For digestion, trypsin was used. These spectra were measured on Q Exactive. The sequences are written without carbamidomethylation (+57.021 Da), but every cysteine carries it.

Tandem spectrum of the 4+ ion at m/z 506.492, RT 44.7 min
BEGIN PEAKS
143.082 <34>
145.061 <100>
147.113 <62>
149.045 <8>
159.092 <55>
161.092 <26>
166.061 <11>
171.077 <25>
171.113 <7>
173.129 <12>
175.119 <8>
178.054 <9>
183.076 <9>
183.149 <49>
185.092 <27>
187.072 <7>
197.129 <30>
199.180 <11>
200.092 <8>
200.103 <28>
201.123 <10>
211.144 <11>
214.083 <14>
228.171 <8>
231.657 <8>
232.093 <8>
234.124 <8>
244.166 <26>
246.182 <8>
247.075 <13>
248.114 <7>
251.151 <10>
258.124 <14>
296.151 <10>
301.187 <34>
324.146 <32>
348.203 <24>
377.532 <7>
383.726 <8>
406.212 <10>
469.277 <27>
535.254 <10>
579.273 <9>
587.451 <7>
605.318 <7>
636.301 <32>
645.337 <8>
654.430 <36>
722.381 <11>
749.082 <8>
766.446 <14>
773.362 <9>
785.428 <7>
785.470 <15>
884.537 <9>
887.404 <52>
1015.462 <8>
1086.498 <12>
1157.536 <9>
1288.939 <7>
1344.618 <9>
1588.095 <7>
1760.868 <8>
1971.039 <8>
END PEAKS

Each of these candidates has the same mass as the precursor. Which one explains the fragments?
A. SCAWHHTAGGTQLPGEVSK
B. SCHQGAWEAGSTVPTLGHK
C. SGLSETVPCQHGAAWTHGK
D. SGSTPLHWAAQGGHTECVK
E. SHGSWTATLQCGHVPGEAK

It's D: SGSTPLHWAAQGGHTECVK. The b and y ions that match come to 1 for A, 2 for B, 2 for C, 13 for D and 2 for E.

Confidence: 99%
What each peak is: [(147.113, "y1"), (246.182, "y2"), (406.212, "y3"), (535.254, "y4"), (636.301, "y5"), (773.362, "y6"), (887.404, "y8"), (1015.462, "y9"), (1086.498, "y10"), (1157.536, "y11"), (579.273, "y11^2"), (145.061, "b2"), (232.093, "b3"), (228.171, "y2-18"), (214.083, "b3-18"), (348.203, "int PLH"), (605.318, "int PLHWA"), (159.092, "imm W")]